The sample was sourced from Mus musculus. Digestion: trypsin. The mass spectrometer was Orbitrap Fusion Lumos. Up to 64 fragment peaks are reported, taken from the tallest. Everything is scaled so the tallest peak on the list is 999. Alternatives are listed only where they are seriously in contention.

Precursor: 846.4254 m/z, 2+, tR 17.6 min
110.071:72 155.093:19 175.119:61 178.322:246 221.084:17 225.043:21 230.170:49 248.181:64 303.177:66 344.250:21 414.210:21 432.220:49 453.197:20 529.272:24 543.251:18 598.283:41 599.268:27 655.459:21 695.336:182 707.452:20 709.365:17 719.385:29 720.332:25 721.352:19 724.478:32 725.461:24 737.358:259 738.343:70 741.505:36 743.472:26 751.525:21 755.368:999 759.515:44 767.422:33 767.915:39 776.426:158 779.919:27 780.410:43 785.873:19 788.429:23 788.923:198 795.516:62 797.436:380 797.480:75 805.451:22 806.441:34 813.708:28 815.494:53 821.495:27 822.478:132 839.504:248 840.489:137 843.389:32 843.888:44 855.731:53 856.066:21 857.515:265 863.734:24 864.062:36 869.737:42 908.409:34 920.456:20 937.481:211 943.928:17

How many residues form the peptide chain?
Number of residues: 12.

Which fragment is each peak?
175.119 (y1 +R) | 303.177 (y3 +AG) | 432.220 (y4 +E) | 755.368 (y7 +PPE) | 655.459 (b3 +[+229.1629]-RRL) | 937.481 (b5 +S[+79.9663]D) | 695.336 (b9++) | 414.210 (y4-H2O) | 543.251 (y5-H2O) | 737.358 (y7-H2O) | 738.343 (y7-NH3) | 724.478 (b4-H3PO4) | 839.504 (b5-H3PO4) | 920.456 (b5-NH3) | 797.436 (precursor-H3PO4++) | 453.197 (internal PPEE) | 230.170 (tag ion)

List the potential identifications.
1. [+229.1629]-RRLS[+79.9663]DPPEEAGR (99%)